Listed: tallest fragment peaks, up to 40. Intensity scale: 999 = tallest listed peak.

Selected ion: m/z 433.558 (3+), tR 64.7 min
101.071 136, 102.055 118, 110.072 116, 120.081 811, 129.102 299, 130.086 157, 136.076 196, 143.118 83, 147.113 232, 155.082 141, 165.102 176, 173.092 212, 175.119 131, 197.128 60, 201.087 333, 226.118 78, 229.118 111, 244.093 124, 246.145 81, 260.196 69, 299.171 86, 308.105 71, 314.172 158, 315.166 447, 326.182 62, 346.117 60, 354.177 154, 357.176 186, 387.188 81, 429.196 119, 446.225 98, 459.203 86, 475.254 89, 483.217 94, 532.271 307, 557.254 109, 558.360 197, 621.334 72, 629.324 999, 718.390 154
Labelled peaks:
- y(6), 629.324
- y(6) 2+, 315.166
- b(2), 201.087
- y(5), 532.271
- y(1)-H2O, 129.102
- y(1), 147.113
- a(2), 173.092
- int(LDQ), 357.176
- b(3), 314.172
- y(1)-NH3, 130.086
- int(PGAQ), 354.177
- int(PG), 155.082
- imm. Q, 101.071
- int(DQ), 244.093
- b(4), 429.196
- imm. E, 102.055
- int(LD), 229.118
- b(5), 557.254
- int(PGAQE), 483.217
- y(4), 475.254
- y(3)-NH3, 387.188
- int(PGA), 226.118
Candidates:
* AELDQLPGAQEK (0.99)
Mods: none
Formula: C55H91N15O21
Share of listed intensity explained: 64%
Backbone bonds with an ion: 8 of 11
Protein match: Broad substrate specificity ATP-binding cassette transporter ABCG2 (Abcg2, Q7TMS5)
Stretches of unproven order: A1-E2, A9-E11

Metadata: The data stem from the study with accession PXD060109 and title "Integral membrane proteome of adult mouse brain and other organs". The sample was sourced from Mus musculus. Sample conditions: genotype: wild type; material: kidney; extract: integral membrane fraction (carbonate-extracted); time: adult. The protein sample was treated with trypsin for digestion.